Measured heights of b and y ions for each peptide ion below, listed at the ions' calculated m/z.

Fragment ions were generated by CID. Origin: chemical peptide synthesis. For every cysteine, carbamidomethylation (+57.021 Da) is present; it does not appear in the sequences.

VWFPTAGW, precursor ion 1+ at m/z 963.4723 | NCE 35
[333.1557, 0.020] "y3"
[433.2234, 0.010] "b3"
[434.2034, 0.010] "y4"
[531.2562, 1.000] "y5"
[631.3239, 0.020] "b5"
[678.3246, 0.630] "y6"
[702.3610, 0.510] "b6"
[759.3824, 0.280] "b7"
[864.4039, 0.020] "y7"

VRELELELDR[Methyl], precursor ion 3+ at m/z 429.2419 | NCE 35
[189.1346, 0.090] "y1"
[209.1264, 0.050] "y3^2"
[249.6554, 0.010] "b4^2"
[256.1768, 0.050] "b2"
[273.6477, 0.110] "y4^2"
[304.1616, 0.310] "y2"
[314.1767, 0.260] "b5^2"
[330.1898, 0.650] "y5^2"
[370.7187, 0.520] "b6^2"
[385.2194, 0.100] "b3"
[394.7111, 0.020] "y6^2"
[417.2456, 1.000] "y3"
[435.2400, 0.070] "b7^2"
[491.7820, 0.220] "b8^2"
[498.3035, 0.110] "b4"
[515.7744, 0.050] "y8^2"
[546.2882, 0.530] "y4"
[549.2955, 0.020] "b9^2"
[627.3461, 0.540] "b5"
[659.3723, 0.150] "y5"
[740.4301, 0.180] "b6"
[869.4727, 0.060] "b7"

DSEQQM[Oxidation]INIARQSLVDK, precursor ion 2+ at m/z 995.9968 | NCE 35
[332.1089, 0.010] "b3"
[361.2082, 0.080] "y3"
[460.1674, 0.030] "b4"
[474.2922, 0.080] "y4"
[515.3062, 0.020] "y9^2"
[561.3243, 0.090] "y5"
[588.2260, 0.110] "b5"
[628.8697, 0.020] "y11^2"
[651.8090, 0.030] "b11^2"
[689.3828, 0.040] "y6"
[702.3874, 0.030] "y12^2"
[715.8383, 0.040] "b12^2"
[735.2614, 0.060] "b6"
[759.3543, 0.040] "b13^2"
[766.4167, 0.080] "y13^2"
[815.8963, 0.070] "b14^2"
[830.4460, 0.150] "y14^2"
[845.4839, 0.170] "y7"
[848.3455, 0.080] "b7"
[865.4305, 0.120] "b15^2"
[894.9673, 0.050] "y15^2"
[916.5211, 0.170] "y8"
[922.9440, 0.090] "b16^2"
[938.4833, 1.000] "y16^2"
[962.3884, 0.070] "b8"
[1029.6051, 0.040] "y9"
[1075.4724, 0.100] "b9"
[1143.6481, 0.210] "y10"
[1146.5095, 0.040] "b10"
[1256.7321, 0.070] "y11"
[1302.6107, 0.070] "b11"
[1403.7675, 0.040] "y12"
[1430.6693, 0.060] "b12"
[1517.7013, 0.060] "b13"
[1531.8260, 0.040] "y13"
[1630.7854, 0.100] "b14"
[1659.8846, 0.020] "y14"
[1729.8538, 0.140] "b15"
[1844.8807, 0.080] "b16"

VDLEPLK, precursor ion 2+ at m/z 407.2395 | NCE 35
[147.1128, 0.030] "y1"
[215.1026, 0.380] "b2"
[243.6497, 0.030] "y4^2"
[300.1918, 0.030] "y5^2"
[328.1867, 0.060] "b3"
[357.2496, 0.190] "y3"
[457.2293, 0.060] "b4"
[486.2922, 0.150] "y4"
[554.2820, 0.060] "b5"
[599.3763, 1.000] "y5"
[667.3661, 0.040] "b6"
[714.4033, 0.320] "y6"

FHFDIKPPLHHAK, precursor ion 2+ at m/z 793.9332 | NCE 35
[285.1346, 0.310] "b2"
[351.7059, 0.010] "y6^2"
[355.2088, 0.080] "y3"
[400.2323, 0.030] "y7^2"
[432.2030, 0.180] "b3"
[443.2345, 0.020] "b7^2"
[464.2798, 0.030] "y8^2"
[492.2677, 0.070] "y4"
[520.8218, 0.040] "y9^2"
[547.2300, 0.400] "b4"
[548.3029, 0.100] "b9^2"
[578.3353, 0.020] "y10^2"
[605.3518, 0.040] "y5"
[616.8324, 0.010] "b10^2"
[651.8695, 0.290] "y11^2"
[660.3140, 1.000] "b5"
[685.3618, 0.240] "b11^2"
[702.4045, 0.100] "y6"
[720.8804, 0.320] "b12^2"
[799.4573, 0.350] "y7"
[885.4617, 0.030] "b7"
[927.5523, 0.430] "y8"
[1040.6364, 0.320] "y9"
[1095.5986, 0.070] "b9"
[1155.6633, 0.210] "y10"
[1232.6575, 0.150] "b10"
[1302.7317, 0.280] "y11"
[1369.7164, 0.030] "b11"

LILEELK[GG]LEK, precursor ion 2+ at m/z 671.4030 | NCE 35
[227.1754, 0.160] "b2"
[276.1554, 0.080] "y2"
[340.2595, 0.080] "b3"
[372.7343, 0.020] "y5^2"
[389.2395, 0.260] "y3"
[437.2556, 0.010] "y6^2"
[469.3021, 0.070] "b4"
[501.7769, 0.030] "y7^2"
[533.8290, 0.030] "b8^2"
[558.3190, 1.000] "y8^2"
[598.3447, 0.180] "b5"
[614.8610, 0.190] "y9^2"
[631.3774, 0.440] "y4"
[711.4287, 0.120] "b6"
[744.4614, 0.250] "y5"
[873.5040, 0.360] "y6"
[953.5666, 0.240] "b7"
[1002.5466, 0.390] "y7"
[1066.6506, 0.140] "b8"
[1115.6306, 0.670] "y8"
[1195.6932, 0.330] "b9"

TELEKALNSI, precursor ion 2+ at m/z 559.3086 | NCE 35
[219.1339, 0.210] "y2"
[231.0975, 0.540] "b2"
[301.1632, 0.010] "b5^2"
[333.1768, 0.210] "y3"
[344.1816, 0.160] "b3"
[387.7214, 0.050] "y7^2"
[393.2238, 0.030] "b7^2"
[444.2635, 0.130] "y8^2"
[446.2609, 0.230] "y4"
[450.2453, 0.060] "b8^2"
[473.2242, 0.210] "b4"
[493.7613, 0.630] "b9^2"
[508.7848, 0.040] "y9^2"
[517.2980, 0.210] "y5"
[601.3192, 0.080] "b5"
[645.3930, 0.230] "y6"
[672.3563, 0.130] "b6"
[774.4356, 0.370] "y7"
[785.4404, 0.500] "b7"
[887.5197, 1.000] "y8"
[899.4833, 0.430] "b8"
[986.5153, 0.110] "b9"

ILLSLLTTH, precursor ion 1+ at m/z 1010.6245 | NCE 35
[340.2595, 0.138] "b3"
[358.1721, 0.535] "y3"
[427.2915, 0.414] "b4"
[471.2562, 0.517] "y4"
[540.3755, 0.879] "b5"
[584.3402, 0.483] "y5"
[653.4596, 1.000] "b6"
[671.3723, 0.793] "y6"
[754.5073, 0.414] "b7"
[784.4564, 0.689] "y7"
[855.5550, 0.414] "b8"
[897.5404, 0.259] "y8"

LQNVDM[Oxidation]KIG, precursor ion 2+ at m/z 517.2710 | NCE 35
[189.1234, 0.060] "y2"
[242.1499, 0.360] "b2"
[317.2183, 0.040] "y3"
[356.1928, 0.100] "b3"
[423.2129, 0.160] "b7^2"
[455.2613, 0.220] "b4"
[460.7289, 0.200] "y8^2"
[464.2537, 0.180] "y4"
[479.7549, 1.000] "b8^2"
[570.2882, 0.140] "b5"
[579.2807, 0.300] "y5"
[678.3491, 0.100] "y6"
[717.3236, 0.080] "b6"
[792.3920, 0.720] "y7"
[845.4186, 0.220] "b7"

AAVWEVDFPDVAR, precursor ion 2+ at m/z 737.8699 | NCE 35
[242.1499, 0.020] "b3"
[246.1561, 0.050] "y2"
[345.2245, 0.040] "y3"
[428.2292, 0.090] "b4"
[460.2514, 0.040] "y4"
[557.2719, 1.000] "b5"
[617.2986, 0.420] "y10^2"
[656.3402, 0.380] "b6"
[666.8328, 0.140] "y11^2"
[702.3513, 0.020] "y12^2"
[704.3726, 0.450] "y6"
[771.3672, 0.200] "b7"
[819.3995, 0.810] "y7"
[918.4356, 0.990] "b8"
[1015.4883, 0.020] "b9"
[1047.5105, 0.330] "y9"
[1130.5153, 0.010] "b10"
[1229.5837, 0.090] "b11"
[1233.5898, 0.120] "y10"
[1300.6208, 0.040] "b12"

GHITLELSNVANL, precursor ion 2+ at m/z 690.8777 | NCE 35
[246.1448, 0.194] "y2"
[308.1717, 0.028] "b3"
[317.1819, 0.236] "y3"
[382.7187, 0.014] "b7^2"
[409.2194, 0.042] "b4"
[416.2504, 0.097] "y4"
[483.2562, 0.028] "b9^2"
[522.3035, 0.139] "b5"
[530.2933, 0.125] "y5"
[532.7904, 0.431] "b10^2"
[568.3090, 0.375] "b11^2"
[617.3253, 0.681] "y6"
[625.3304, 0.944] "b12^2"
[651.3461, 0.458] "b6"
[662.3670, 0.111] "y12^2"
[730.4094, 0.222] "y7"
[764.4301, 0.597] "b7"
[851.4622, 0.236] "b8"
[859.4520, 0.139] "y8"
[965.5051, 0.194] "b9"
[972.5360, 0.042] "y9"
[1064.5735, 1.000] "b10"
[1073.5837, 0.028] "y10"
[1135.6106, 0.861] "b11"
[1186.6677, 0.014] "y11"
[1249.6536, 0.028] "b12"

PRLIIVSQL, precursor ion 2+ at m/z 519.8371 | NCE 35
[254.1611, 0.020] "b2"
[260.1605, 0.080] "y2"
[297.2103, 0.020] "b5^2"
[347.1925, 0.390] "y3"
[367.2452, 0.020] "b3"
[390.2605, 0.090] "b7^2"
[446.2609, 0.140] "y4"
[454.2898, 0.490] "b8^2"
[480.3293, 0.200] "b4"
[559.3450, 0.090] "y5"
[593.4133, 0.440] "b5"
[692.4818, 1.000] "b6"
[779.5138, 0.200] "b7"
[785.5131, 0.010] "y7"
[907.5724, 0.120] "b8"